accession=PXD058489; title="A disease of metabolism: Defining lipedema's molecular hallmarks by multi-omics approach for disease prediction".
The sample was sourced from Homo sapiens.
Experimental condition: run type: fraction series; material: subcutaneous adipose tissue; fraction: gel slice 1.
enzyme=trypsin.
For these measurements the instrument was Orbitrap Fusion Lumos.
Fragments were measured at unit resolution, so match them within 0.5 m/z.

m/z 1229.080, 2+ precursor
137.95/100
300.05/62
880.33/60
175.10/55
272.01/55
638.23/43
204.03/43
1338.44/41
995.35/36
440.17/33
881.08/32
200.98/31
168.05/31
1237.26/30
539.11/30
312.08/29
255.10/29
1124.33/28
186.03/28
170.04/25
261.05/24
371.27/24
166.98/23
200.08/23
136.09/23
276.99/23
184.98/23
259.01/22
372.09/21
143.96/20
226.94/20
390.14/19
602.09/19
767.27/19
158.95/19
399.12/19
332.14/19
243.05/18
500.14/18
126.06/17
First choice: WLAEMEM(+15.99)PDTLEDLEVVQHR, probability 65%; or WLAEM(+15.99)EMPDTLEDLEVVQHR, probability 30%
Protein's organism: Homo sapiens
Annotation (top candidate): 175.10 [y1], 312.08 [y2], 440.17 [y3], 539.11 [y4], 638.23 [y5], 767.27 [y6], 880.33 [y7], 995.35 [y8], 1124.33 [y9], 1237.26 [y10], 1338.44 [y11], 300.05 [b2], 371.27 [b3], 500.14 [b4], 272.01 [a2]